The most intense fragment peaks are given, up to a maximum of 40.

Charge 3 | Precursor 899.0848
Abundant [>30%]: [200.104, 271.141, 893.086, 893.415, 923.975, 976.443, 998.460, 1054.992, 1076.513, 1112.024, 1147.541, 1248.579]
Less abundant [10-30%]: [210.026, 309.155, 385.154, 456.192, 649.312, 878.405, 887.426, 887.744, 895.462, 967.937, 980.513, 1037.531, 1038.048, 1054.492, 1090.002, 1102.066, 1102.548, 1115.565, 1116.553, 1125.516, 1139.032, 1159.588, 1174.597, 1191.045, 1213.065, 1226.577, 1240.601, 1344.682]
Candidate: none found

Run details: The digesting enzyme was trypsin. Mass spectrometer used: Q Exactive.